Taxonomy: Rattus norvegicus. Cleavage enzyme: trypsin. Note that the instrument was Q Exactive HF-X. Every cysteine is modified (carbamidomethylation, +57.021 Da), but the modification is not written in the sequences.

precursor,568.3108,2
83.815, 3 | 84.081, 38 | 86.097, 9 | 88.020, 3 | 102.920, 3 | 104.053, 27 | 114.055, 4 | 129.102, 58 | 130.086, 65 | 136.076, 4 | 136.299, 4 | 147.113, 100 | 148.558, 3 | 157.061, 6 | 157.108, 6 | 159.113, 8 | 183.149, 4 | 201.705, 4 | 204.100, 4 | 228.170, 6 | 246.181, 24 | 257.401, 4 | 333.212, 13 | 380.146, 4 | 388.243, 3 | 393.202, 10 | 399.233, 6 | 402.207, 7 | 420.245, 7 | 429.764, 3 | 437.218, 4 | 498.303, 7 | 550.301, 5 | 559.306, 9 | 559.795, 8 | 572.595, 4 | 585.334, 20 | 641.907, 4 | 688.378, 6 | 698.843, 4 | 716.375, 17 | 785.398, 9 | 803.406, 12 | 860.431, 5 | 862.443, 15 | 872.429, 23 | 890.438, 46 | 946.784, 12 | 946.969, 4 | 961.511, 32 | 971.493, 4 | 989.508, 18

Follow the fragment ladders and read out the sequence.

Precursor record: m/z 568.3108 | charge 2+ | neutral mass 1134.607 Da.

y series (read from the C-terminus; start 19.018, water plus a proton):
y1 147.113: +128.095 = K
y2 246.181: +99.068 = V
y3 333.212: +87.031 = S
y4 420.245: +87.033 = S
How far from the last y ion to MH+? 715.37 = unidentified residues

From the N-terminus, the b series, with one proton (1.007) as its origin:
b? 399.233: +398.226 = unidentified residues
b? 498.303: +99.070 = V
b? 585.334: +87.031 = S
b? 716.375: +131.041 = M
b? 803.406: +87.031 = S
b? 890.438: +87.032 = S
b? 989.508: +99.070 = V
Remaining mass between the last b ion and MH+ - H2O: 128.10 = K

From these steps alone: [gap 398.226]VSMSSVK.

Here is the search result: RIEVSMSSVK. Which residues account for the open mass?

398.226 Da is RIE, whose residues add up to 398.228.
Peptide mass: 1134.607 Da (calculated).

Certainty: almost certain
Ion assignments: 147.113 is y1, 246.181 is y2, 333.212 is y3, 420.245 is y4, 399.233 is b3, 498.303 is b4, 585.334 is b5, 716.375 is b6, 803.406 is b7, 402.207 is b7^2+, 890.438 is b8, 989.508 is b9, 129.102 is y1-18, 130.086 is y1-17, 228.170 is y2-18, 785.398 is b7-18, 393.202 is b7-18^2+, 872.429 is b8-18, 971.493 is b9-18, 688.378 is a6, 862.443 is a8, 961.511 is a9, 559.306 is parent-18^2+, 559.795 is parent-17^2+, 84.081 is K-17 immonium, 86.097 is L/I immonium, 104.053 is M immonium